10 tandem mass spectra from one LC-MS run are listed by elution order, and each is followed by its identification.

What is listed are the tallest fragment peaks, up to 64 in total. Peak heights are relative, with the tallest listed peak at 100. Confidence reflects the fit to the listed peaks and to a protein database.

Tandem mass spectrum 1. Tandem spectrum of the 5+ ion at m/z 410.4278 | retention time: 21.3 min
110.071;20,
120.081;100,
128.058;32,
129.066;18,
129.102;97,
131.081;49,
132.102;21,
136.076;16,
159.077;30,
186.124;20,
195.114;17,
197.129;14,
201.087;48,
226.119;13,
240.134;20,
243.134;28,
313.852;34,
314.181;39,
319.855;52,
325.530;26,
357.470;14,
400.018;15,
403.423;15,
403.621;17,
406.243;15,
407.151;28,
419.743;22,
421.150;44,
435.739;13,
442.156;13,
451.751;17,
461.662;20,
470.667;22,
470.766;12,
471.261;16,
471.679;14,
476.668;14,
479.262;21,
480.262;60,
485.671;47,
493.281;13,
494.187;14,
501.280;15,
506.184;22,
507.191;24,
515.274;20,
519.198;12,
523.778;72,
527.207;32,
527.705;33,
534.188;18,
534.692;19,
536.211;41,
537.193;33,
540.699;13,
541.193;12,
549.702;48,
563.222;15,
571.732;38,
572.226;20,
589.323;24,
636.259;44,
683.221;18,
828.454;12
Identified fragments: 120.081 immonium F; 129.102 b2^2; 523.778 y10^2; 480.262 y9^2; 201.087 y2-H2O; 314.181 KGQ internal; 589.323 y5; 419.743 b8-NH3^2; 451.751 y8^2; 471.261 y9-H2O^2; 493.281 b9-NH3^2
Match: KKGQKVGEFSGANKEKLEA
Chance of being right: 90%

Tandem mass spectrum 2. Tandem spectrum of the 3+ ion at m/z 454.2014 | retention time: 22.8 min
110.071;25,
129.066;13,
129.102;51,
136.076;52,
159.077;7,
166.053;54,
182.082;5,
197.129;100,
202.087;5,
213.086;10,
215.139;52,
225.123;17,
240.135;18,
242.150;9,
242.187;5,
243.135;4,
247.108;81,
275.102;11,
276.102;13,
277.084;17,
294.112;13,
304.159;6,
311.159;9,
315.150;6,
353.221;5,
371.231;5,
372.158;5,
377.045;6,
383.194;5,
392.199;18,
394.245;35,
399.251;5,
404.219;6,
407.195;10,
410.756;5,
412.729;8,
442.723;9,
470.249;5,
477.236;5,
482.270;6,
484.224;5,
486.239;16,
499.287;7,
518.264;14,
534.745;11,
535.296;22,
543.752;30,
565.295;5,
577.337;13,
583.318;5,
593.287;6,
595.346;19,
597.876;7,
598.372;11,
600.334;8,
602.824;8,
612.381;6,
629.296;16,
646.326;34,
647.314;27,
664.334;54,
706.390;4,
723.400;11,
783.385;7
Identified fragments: 247.108 a2; 136.076 immonium Y; 646.326 y6; 543.752 y10^2; 110.071 immonium H; 392.199 y7^2; 486.239 y9^2; 275.102 b2; 534.745 y10-H2O^2; 442.723 y8^2; 783.385 y7; 159.077 y2-H2O; 470.249 HGKF internal; 383.194 y7-H2O^2; 477.236 y9-H2O^2
Match: (pyro)-QYDSTHGKFHGT
Chance of being right: 90%

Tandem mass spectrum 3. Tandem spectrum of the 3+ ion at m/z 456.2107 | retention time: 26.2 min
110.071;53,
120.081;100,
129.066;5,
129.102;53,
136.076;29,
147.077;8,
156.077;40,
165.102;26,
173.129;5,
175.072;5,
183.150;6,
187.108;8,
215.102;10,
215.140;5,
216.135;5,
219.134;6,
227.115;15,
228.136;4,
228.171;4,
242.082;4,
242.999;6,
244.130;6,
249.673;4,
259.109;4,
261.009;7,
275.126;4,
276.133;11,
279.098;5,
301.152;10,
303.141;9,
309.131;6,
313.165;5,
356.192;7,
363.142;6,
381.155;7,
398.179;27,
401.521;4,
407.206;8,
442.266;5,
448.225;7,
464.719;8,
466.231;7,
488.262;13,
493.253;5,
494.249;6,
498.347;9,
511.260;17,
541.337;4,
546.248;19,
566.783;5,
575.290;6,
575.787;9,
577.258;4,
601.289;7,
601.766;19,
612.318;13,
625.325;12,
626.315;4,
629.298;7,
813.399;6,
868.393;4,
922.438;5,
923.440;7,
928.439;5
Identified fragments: 120.081 immonium F; 110.071 immonium H; 156.077 y1; 136.076 immonium Y; 546.248 y9^2; 601.766 y10-NH3^2; 488.262 y4; 625.325 y5; 276.133 b2; 303.141 y2; 464.719 y8^2; 407.206 y7^2; 813.399 y7; 313.165 y5^2; 928.439 y8; 279.098 YD internal; 259.109 b2-NH3
Match: FQYDSTHGKFH
Chance of being right: 99%

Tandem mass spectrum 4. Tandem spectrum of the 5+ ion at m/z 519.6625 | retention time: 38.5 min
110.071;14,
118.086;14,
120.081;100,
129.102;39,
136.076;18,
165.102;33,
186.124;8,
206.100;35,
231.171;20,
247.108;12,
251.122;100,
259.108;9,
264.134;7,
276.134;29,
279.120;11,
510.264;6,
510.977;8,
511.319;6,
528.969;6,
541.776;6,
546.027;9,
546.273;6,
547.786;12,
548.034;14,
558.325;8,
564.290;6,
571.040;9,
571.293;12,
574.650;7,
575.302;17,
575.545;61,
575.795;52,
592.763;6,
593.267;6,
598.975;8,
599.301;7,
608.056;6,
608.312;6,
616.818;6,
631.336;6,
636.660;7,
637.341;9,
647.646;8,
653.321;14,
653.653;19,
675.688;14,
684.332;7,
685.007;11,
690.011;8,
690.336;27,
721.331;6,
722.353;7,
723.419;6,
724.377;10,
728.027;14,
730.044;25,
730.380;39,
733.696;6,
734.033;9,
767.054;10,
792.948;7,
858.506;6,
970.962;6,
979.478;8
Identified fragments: 251.122 a2; 120.081 immonium F; 730.380 y20^3 M+1; 730.044 y20^3; 231.171 y2; 136.076 immonium Y; 110.071 immonium H; 675.688 y19^3; 118.086 y1; 637.341 y18^3; 558.325 y11^2; 792.948 y15^2; 574.650 y16^3; 858.506 y8; 528.969 y15^3
Match: MFQYDSTHGKFHGTVKAENGKLV
Chance of being right: 90%

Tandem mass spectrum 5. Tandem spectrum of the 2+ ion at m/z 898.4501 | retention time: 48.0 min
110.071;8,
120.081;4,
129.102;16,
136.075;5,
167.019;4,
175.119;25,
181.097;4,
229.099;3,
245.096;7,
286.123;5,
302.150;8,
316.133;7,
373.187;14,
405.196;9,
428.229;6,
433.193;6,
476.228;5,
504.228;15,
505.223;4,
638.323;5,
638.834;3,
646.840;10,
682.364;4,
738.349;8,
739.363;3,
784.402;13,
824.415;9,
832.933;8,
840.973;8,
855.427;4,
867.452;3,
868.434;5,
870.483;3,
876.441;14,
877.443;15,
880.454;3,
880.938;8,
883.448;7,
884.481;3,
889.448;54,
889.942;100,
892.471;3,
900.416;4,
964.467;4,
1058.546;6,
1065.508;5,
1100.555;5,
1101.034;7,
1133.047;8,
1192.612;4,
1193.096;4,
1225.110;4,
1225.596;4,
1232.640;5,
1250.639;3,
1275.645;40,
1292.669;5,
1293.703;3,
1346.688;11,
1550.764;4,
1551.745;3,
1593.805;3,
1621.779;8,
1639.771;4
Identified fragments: 889.942 precursor-NH3^2; 889.448 precursor-H2O^2; 1275.645 y11-NH3; 175.119 y1; 877.443 y7-H2O M+1; 504.228 b5; 876.441 y7-H2O; 373.187 PGFA internal; 784.402 y14^2; 1346.688 y12-NH3; 646.840 y11^2; 824.415 y15-NH3^2; 405.196 a4; 302.150 PGF internal; 1621.779 b15; 738.349 y6; 832.933 y15^2; 433.193 b4; 1058.546 b10; 1065.508 y9-NH3; 1292.669 y11; 638.323 y11-NH3^2; 136.075 immonium Y; 286.123 b3; 1550.764 y14-NH3; 120.081 immonium F; 964.467 y8-NH3; 682.364 y12^2; 229.099 b2
Match: MPGFAPLTSRGSQQYR
Chance of being right: 90%

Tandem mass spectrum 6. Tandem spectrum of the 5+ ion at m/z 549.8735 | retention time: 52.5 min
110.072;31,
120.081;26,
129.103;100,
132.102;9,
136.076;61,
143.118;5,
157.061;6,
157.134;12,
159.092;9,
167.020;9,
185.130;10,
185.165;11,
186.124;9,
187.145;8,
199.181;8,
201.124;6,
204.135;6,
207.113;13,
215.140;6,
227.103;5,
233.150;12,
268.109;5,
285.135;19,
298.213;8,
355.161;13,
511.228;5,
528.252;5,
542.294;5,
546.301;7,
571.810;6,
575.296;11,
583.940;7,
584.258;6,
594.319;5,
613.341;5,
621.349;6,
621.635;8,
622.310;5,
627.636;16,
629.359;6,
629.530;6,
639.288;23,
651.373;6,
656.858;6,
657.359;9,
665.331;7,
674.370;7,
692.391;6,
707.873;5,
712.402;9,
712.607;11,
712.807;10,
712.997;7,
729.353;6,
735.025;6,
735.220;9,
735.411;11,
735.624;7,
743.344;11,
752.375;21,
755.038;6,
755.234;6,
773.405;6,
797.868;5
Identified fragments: 136.076 immonium Y; 110.072 immonium H; 120.081 immonium F; 639.288 b5; 752.375 b6; 285.135 b2; 627.636 y17^3; 355.161 PEQ internal; 233.150 y2; 132.102 y1; 665.331 y18^3; 215.140 y2-H2O; 511.228 b4; 797.868 y14^2
Match: FHPEQLITGKEDAANNYARGHYTI
Chance of being right: 90%

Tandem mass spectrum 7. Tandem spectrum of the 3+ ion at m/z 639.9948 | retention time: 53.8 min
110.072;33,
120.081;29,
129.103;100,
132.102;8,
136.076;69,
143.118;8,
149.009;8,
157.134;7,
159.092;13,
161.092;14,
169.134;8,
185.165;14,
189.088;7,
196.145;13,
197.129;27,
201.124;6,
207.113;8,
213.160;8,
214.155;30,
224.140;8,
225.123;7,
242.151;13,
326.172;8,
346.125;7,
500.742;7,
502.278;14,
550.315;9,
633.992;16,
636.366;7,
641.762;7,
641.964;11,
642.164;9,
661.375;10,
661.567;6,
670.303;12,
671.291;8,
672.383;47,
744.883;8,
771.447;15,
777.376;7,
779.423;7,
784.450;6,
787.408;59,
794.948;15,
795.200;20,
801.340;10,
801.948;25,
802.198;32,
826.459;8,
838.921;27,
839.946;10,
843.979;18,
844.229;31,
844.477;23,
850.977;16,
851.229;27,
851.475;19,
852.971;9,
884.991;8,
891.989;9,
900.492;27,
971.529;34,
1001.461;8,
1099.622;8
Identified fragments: 787.408 y7; 672.383 y6; 971.529 y9; 214.155 a2; 900.492 y8; 838.921 y15^2; 633.992 precursor-H2O^3; 502.278 y4; 242.151 b2; 670.303 b6-H2O; 801.340 b7-H2O; 550.315 y10^2; 224.140 b2-H2O; 1001.461 b9-NH3; 744.883 y13^2; 1099.622 y10; 326.172 b3-NH3; 671.291 b6-NH3; 500.742 b9-H2O^2; 346.125 SEE internal; 225.123 b2-NH3
Match: QLTSEEMKAIDGLNRNV
Chance of being right: 99%

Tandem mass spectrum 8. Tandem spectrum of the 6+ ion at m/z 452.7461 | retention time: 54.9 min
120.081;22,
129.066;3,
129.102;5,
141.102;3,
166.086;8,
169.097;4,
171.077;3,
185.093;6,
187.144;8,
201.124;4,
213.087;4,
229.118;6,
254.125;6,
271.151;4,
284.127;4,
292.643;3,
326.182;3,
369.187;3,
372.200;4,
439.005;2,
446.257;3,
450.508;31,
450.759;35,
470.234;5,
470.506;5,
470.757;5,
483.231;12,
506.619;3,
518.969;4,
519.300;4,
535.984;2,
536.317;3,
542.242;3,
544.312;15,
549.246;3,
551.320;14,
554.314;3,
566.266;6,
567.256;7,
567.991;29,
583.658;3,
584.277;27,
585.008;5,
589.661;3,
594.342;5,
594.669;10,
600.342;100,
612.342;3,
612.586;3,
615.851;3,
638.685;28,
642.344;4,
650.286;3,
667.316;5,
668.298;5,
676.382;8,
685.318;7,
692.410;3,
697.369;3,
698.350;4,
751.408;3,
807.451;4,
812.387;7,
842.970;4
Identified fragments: 600.342 y15^3; 567.991 y14^3; 638.685 y16^3; 584.277 b5; 120.081 immonium F; 544.312 y13^3; 483.231 NRPD internal; 166.086 y1; 676.382 y17^3; 567.256 b5-NH3; 566.266 b5-H2O; 185.093 PD-CO internal; 229.118 LD internal; 470.234 RPDT internal; 668.298 b6-NH3; 667.316 b6-H2O; 842.970 y14-NH3^2; 271.151 NR internal; 201.124 LD-CO internal; 372.200 b3; 284.127 b5-NH3^2; 213.087 PD internal; 169.097 PA internal; 369.187 RPD internal; 615.851 y10^2; 141.102 PA-CO internal; 292.643 b5^2; 692.410 y5; 506.619 y12^3
Match: TNRPDTLDPALMRPGRLDRKIEF
Chance of being right: 99%

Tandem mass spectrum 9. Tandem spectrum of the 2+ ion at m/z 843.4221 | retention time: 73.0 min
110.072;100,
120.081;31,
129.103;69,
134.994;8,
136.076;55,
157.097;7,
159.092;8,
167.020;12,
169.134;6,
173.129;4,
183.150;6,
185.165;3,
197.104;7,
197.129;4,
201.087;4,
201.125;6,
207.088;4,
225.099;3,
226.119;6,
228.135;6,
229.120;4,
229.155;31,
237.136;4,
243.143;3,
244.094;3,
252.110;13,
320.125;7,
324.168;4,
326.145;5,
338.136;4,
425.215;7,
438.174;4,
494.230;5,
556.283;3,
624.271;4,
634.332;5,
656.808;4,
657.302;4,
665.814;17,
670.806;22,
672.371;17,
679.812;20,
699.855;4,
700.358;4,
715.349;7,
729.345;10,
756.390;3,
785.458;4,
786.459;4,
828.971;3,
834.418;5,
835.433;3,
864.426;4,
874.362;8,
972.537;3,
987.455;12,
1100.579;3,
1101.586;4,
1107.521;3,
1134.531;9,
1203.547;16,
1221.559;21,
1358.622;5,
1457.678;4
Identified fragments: 110.072 immonium H; 136.076 immonium Y; 229.155 y2; 120.081 immonium F; 670.806 b12-H2O^2; 1221.559 b11; 679.812 b12^2; 1203.547 b11-H2O; 252.110 b2; 987.455 b9; 729.345 b13^2; 1134.531 b10; 874.362 b8; 197.104 SH-CO internal; 169.134 VP-CO internal; 834.418 precursor-H2O^2; 494.230 b9^2; 1358.622 b12; 197.129 VP internal; 324.168 SHV internal; 438.174 b4; 207.088 SH-H2O internal; 237.136 HV internal; 1457.678 b13; 624.271 b6; 225.099 SH internal
Match: HNGESVSYLFSHVPL
Chance of being right: 90%
Likely also present: SSYFVEWIPNNVKT (2+, m/z 842.42): 338.136 b3; 672.371 y6; 785.458 y7; 1100.579 y9

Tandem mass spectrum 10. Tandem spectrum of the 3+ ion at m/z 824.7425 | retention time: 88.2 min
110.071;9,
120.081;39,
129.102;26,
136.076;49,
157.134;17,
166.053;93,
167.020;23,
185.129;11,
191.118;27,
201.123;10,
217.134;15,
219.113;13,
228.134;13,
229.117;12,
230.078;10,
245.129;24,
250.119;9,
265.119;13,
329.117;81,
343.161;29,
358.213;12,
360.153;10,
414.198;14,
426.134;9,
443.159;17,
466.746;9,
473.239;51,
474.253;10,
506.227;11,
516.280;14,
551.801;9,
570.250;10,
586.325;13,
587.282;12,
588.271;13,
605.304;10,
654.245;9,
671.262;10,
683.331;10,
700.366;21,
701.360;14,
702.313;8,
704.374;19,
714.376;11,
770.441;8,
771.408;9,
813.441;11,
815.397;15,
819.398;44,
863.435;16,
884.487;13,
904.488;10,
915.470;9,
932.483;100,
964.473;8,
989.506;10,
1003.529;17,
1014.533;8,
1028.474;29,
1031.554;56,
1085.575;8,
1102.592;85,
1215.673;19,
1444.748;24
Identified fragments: 932.483 b9; 166.053 y1; 1102.592 b11; 329.117 y2; 1031.554 b10; 473.239 DPFI internal; 136.076 immonium Y; 819.398 b8; 120.081 immonium F; 1028.474 y8; 343.161 IND internal; 191.118 a2; 245.129 PF internal; 1444.748 b14; 700.366 PFIDLN internal; 704.374 b7; 1215.673 b12; 443.159 y3; 157.134 AI-CO internal; 217.134 PF-CO internal; 516.280 b10^2; 414.198 AIND internal; 219.113 b2; 586.325 PFIDL internal; 265.119 y2-CH4SO; 228.134 IN internal; 358.213 PFI internal; 229.117 DI internal; 185.129 AI internal; 506.227 DLNY internal; 201.123 DI-CO internal; 230.078 ND internal; 360.153 DPF internal; 989.506 y17-H2O^2; 904.488 a9; 605.304 b6; 654.245 y5-NH3; 771.408 b15^2; 466.746 b9^2; 551.801 b11^2; 426.134 y3-NH3; 1014.533 b10-NH3; 964.473 y8-CH4SO
Match: AFNSGKVDIVAINDPFIDLNYM(ox)
Chance of being right: 99%

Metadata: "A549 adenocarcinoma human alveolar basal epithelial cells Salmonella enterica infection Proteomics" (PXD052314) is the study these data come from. The study's record names Escherichia coli and Homo sapiens. A549 cells infected with Salmonella enterica; MAPP proteasome-peptide isolation, proteasome pull-down and whole-cell extract; trypsin digestion for shotgun; label-free LC-MS/MS on Orbitrap Exploris 480. No protease digestion was performed before the peptides were measured. MS/MS on Orbitrap Exploris 480, fragmentation by HCD.